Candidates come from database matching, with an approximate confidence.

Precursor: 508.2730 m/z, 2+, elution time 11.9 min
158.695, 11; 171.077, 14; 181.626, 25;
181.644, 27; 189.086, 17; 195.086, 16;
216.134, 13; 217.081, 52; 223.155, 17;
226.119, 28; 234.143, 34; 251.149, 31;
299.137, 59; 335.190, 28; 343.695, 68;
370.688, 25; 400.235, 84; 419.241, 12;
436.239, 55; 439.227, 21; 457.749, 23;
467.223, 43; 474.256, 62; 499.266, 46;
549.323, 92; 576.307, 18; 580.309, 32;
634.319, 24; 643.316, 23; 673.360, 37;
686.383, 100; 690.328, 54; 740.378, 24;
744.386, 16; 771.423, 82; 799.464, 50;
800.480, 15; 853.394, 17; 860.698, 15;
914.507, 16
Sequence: TDLHITTSK (almost certain, 99%)
Mods: none | Formula: C43H74N12O16 | Precursor mass error: -3.1 ppm | Bond coverage: 7 of 8 | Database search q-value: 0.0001 | Residues the ladder does not order: S8-K9
Peak identities:
* 189.086 = a2
* 216.134 = y2-H2O
* 217.081 = b2
* 223.155 = internal-LH-CO
* 234.143 = y2
* 251.149 = internal-LH
* 335.190 = y3
* 343.695 = y6^2+
* 400.235 = y7^2+
* 436.239 = y4
* 439.227 = a4
* 457.749 = y8^2+
* 467.223 = b4
* 499.266 = parent-H2O^2+
* 549.323 = y5
* 580.309 = b5
* 686.383 = y6
* 799.464 = y7

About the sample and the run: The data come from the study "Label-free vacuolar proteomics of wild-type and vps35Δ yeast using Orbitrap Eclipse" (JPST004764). The sample analysed here came from Saccharomyces cerevisiae. For digestion, trypsin was used. Fragment spectra were generated by HCD and measured on Orbitrap Eclipse.